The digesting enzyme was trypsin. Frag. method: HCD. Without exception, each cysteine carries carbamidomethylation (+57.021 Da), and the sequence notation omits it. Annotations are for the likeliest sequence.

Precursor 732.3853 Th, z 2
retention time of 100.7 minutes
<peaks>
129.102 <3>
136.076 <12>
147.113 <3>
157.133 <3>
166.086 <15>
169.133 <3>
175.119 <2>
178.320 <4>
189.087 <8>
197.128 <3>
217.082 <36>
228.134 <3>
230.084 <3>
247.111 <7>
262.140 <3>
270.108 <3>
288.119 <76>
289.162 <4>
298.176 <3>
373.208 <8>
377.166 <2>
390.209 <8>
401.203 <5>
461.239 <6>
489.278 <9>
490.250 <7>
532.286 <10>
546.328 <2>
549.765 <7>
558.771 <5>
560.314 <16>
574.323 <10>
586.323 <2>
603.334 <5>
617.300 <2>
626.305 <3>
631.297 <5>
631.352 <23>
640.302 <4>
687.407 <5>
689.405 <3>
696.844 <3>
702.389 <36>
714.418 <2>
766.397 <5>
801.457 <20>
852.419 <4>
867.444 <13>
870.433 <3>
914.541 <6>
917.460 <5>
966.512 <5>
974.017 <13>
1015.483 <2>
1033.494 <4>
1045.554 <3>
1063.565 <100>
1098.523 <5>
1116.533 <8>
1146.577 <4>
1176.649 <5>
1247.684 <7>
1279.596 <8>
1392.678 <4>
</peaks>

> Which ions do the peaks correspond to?
y1 147.11, y2 262.14, y3 377.17, y4 490.25, y5 603.33, y6 766.40, y7 867.44, y8 966.51, y9 1063.57, y9(2+) 532.29, y10 1176.65, y11 1247.68, b2 217.08, b3 288.12, b4 401.20, y1-H2O 129.10, y9-H2O 1045.55, b3-H2O 270.11, a2 189.09, a4 373.21, int(PV-CO) 169.13, int(PV) 197.13, int(PVT) 298.18, int(PVTY) 461.24, int(PVTYI) 574.32, int(PVTYII) 687.41, immonium Y 136.08

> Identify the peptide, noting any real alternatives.
SEALPVTYIIDDK, probability 99%
Apparently also in the isolation window: VM(ox)PDRIETGTYLVAAAVTGGR (3+, m/z 731.72): y1 175.12, b2 247.11, y3 289.16, y4 390.21, y5 489.28, y6 560.31, y7 631.35, y8 702.39, y9 801.46, y10 914.54, b9 1015.48, b10 1116.53, b11 1279.60, b12 1392.68